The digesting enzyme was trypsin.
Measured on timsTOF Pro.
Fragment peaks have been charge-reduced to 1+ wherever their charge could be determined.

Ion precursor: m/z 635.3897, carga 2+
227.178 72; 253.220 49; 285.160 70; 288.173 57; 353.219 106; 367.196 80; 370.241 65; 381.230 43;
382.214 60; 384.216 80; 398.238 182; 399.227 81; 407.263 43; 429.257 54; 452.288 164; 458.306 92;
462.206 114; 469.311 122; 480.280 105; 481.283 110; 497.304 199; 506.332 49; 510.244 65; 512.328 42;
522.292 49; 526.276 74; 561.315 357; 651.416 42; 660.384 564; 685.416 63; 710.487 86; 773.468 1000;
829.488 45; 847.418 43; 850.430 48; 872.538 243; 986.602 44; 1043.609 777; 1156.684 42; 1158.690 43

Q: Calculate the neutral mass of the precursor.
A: With 1.00728 as the proton mass, (m/z − 1.00728) × 2 = 1268.765 Da.

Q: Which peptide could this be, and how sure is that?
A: LLGNVLVCVLAR (0.99)

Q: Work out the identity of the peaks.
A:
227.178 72 b2; 253.220 49 unassigned; 285.160 70 unassigned; 288.173 57 unassigned; 353.219 106 unassigned; 367.196 80 unassigned; 370.241 65 a4; 381.230 43 unassigned;
382.214 60 unassigned; 384.216 80 unassigned; 398.238 182 b4; 399.227 81 unassigned; 407.263 43 unassigned; 429.257 54 unassigned; 452.288 164 unassigned; 458.306 92 y4;
462.206 114 unassigned; 469.311 122 a5; 480.280 105 b5-NH3; 481.283 110 unassigned; 497.304 199 b5; 506.332 49 unassigned; 510.244 65 unassigned; 512.328 42 unassigned;
522.292 49 unassigned; 526.276 74 unassigned; 561.315 357 y5; 651.416 42 unassigned; 660.384 564 y6; 685.416 63 unassigned; 710.487 86 unassigned; 773.468 1000 y7;
829.488 45 unassigned; 847.418 43 unassigned; 850.430 48 unassigned; 872.538 243 y8; 986.602 44 unassigned; 1043.609 777 y10; 1156.684 42 y11; 1158.690 43 unassigned

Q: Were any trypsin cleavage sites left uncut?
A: No site was missed.

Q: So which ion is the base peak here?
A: Identity of m/z 773.468: y7 - the last 7 residues (LVCVLAR), charge 1+.

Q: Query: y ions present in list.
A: y4, y5, y6, y7, y8, y10 and y11.